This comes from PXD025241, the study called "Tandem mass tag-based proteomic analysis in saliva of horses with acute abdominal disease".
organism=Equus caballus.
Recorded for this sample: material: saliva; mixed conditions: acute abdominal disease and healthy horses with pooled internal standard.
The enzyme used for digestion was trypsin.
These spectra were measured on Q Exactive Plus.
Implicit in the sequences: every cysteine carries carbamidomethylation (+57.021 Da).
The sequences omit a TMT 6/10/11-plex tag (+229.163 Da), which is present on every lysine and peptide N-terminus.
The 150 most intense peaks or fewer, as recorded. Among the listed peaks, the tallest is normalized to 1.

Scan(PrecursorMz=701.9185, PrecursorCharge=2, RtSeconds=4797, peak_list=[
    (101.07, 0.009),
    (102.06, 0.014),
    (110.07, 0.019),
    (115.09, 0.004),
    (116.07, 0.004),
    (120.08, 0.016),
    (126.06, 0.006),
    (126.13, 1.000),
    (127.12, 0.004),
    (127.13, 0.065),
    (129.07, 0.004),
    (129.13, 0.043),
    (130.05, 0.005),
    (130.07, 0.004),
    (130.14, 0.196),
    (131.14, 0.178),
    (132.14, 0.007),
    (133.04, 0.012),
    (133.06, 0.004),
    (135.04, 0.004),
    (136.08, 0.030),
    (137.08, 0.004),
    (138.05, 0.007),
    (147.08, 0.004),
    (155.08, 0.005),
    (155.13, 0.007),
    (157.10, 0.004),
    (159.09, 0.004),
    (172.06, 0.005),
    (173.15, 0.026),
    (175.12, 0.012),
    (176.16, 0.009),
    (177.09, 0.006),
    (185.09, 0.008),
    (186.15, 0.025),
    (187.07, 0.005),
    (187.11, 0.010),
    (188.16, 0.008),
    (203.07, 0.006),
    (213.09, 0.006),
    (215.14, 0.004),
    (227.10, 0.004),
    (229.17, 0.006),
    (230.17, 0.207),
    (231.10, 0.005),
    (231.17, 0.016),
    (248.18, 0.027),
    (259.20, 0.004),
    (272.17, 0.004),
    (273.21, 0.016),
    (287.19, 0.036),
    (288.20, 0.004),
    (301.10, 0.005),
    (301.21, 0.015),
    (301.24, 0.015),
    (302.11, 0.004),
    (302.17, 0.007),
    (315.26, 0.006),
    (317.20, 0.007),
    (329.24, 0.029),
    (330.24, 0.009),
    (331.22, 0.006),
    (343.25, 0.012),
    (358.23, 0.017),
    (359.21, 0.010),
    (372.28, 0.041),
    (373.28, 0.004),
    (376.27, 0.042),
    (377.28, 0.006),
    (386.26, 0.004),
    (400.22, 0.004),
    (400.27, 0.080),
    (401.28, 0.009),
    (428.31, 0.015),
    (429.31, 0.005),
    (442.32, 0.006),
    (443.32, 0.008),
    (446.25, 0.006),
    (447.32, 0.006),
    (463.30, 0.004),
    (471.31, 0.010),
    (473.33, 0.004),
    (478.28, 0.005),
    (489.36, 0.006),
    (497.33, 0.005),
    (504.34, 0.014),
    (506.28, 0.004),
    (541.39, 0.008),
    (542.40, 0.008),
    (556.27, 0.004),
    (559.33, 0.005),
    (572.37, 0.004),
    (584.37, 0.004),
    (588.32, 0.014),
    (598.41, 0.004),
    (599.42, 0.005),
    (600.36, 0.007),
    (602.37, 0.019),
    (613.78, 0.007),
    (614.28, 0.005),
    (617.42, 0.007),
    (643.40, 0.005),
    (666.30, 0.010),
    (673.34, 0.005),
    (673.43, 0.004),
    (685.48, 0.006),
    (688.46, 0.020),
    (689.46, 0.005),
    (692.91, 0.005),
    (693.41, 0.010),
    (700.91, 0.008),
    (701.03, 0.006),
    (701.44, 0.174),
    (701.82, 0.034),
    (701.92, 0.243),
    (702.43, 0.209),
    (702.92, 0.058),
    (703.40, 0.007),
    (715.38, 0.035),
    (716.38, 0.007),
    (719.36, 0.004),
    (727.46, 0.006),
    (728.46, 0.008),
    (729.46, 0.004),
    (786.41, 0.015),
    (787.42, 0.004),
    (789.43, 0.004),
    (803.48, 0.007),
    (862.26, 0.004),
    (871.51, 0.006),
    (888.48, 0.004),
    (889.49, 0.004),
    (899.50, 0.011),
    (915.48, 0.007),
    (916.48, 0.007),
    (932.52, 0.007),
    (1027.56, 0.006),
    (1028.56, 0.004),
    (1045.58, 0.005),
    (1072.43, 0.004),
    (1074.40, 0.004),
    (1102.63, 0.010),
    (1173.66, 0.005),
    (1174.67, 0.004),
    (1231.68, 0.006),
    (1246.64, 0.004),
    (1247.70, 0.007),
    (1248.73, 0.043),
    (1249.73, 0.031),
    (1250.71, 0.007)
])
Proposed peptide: AGLEDALQK
Probability correct: 99%
Formula: C56[13C]8H109N13[15N]2O19 | Calculated monoisotopic mass: 1401.8233 Da | Precursor error: -0.6 ppm | Intensity explained: 68% | Backbone bonds with an ion: 8 of 8 | Protein: IF rod domain-containing protein (F7D281) | Protein positions: 449-457 | Stretches of unproven order: none
Fragment matches:
m/z 101.07: Q immonium
m/z 102.06: E immonium
m/z 126.13: reporter ion
m/z 127.12: reporter ion
m/z 127.13: reporter ion
m/z 129.13: reporter ion
m/z 130.14: reporter ion
m/z 131.14: reporter ion
m/z 132.14: reporter ion M+1
m/z 230.17: intact tag
m/z 231.17: intact tag M+1
m/z 273.21: a1
m/z 301.21: b1
m/z 358.23: b2
m/z 376.27: y1
m/z 377.28: y1 M+1
m/z 443.32: a3
m/z 471.31: b3
m/z 504.34: y2
m/z 600.36: b4
m/z 617.42: y3
m/z 688.46: y4
m/z 689.46: y4 M+1
m/z 692.91: precursor-H2O++
m/z 693.41: precursor-NH3++
m/z 701.92: precursor++
m/z 702.43: precursor++ M+1
m/z 702.92: precursor++ M+2
m/z 715.38: b5
m/z 716.38: b5 M+1
m/z 786.41: b6
m/z 787.42: b6 M+1
m/z 803.48: y5
m/z 871.51: a7
m/z 899.50: b7
m/z 915.48: y6-NH3
m/z 916.48: y6-NH3 M+1
m/z 932.52: y6
m/z 1027.56: b8
m/z 1028.56: b8 M+1
m/z 1102.63: y8